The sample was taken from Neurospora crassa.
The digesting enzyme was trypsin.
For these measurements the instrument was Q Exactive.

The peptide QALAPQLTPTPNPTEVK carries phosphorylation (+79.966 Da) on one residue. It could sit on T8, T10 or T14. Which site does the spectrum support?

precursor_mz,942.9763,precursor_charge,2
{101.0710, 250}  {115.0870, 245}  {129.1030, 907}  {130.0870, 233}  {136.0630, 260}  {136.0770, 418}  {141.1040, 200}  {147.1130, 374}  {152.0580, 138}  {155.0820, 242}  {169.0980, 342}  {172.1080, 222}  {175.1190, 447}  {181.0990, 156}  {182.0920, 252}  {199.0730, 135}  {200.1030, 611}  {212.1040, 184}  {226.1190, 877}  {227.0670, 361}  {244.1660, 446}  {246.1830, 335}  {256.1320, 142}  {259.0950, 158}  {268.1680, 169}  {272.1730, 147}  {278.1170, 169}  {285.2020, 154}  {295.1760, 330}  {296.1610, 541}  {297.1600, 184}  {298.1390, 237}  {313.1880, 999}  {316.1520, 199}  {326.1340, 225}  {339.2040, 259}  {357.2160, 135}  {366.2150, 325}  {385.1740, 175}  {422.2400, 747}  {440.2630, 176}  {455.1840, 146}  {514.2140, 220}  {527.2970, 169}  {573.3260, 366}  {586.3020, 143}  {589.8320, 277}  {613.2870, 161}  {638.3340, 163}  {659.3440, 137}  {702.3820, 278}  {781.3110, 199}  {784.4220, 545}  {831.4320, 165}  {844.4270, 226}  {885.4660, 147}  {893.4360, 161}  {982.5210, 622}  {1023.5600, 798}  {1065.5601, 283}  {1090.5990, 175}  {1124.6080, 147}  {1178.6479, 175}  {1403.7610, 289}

The site is T8, and the peptide is written QALAPQLT[+79.9663]PTPNPTEVK. Compatible with y8 at 885.4660 and y9 at 982.5210: T8. Not compatible: T10. Placement on T8 fits y5 at 573.3260, y7 at 784.4220 and y9 at 982.5210; placement on T14 does not.

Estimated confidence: confident
Peak labels: b3 = 313.1880, y1-H2O = 129.1030, y9 = 982.5210, b2 = 200.1030, y7 = 784.4220, b3-NH3 = 296.1610, y1 = 147.1130, y5 = 573.3260, y2 = 246.1830, b3-H2O = 295.1760, b4-H2O = 366.2150, y13-H3PO4 = 1403.7610, y10-H3PO4 = 1065.5601, y13-H3PO4²⁺ = 702.3820, int(PQL) = 339.2040, b2-H2O = 182.0920, a1 = 101.0710, y1-NH3 = 130.0870, a2 = 172.1080, y11-H3PO4 = 1178.6479, y8 = 885.4660, y3-H2O = 357.2160